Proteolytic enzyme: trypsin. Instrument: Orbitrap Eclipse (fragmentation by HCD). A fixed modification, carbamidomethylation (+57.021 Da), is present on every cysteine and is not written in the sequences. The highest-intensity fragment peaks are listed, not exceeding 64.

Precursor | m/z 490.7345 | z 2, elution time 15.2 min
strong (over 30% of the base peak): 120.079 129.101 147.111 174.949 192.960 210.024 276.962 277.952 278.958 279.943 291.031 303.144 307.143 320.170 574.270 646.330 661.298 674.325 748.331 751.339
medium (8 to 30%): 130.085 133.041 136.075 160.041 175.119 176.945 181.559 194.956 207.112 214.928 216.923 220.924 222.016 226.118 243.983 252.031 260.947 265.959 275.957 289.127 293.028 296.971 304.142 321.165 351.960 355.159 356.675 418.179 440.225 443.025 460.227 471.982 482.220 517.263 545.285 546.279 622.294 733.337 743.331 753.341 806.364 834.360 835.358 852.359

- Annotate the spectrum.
  147.11 y(1)
307.14 y(2)
661.30 y(5)
320.17 b(2)
545.29 b(4)
674.33 b(5)
834.36 b(6)
129.10 y(1)-H2O
130.09 y(1)-NH3
418.18 y(3)-H2O
303.14 b(2)-NH3
646.33 a(5)
806.36 a(6)
482.22 precursor-NH3 2+
355.16 int. PQE
133.04 immonium C(cam)
136.08 immonium Y

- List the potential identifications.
  YRPQECK (0.90)
Likely co-fragmented peptide: FSSSGGGGGGGR/2 at m/z 491.72, with y(1) 175.12, y(6) 460.23, y(8) 574.27, y(10) 748.33, y(11) 835.36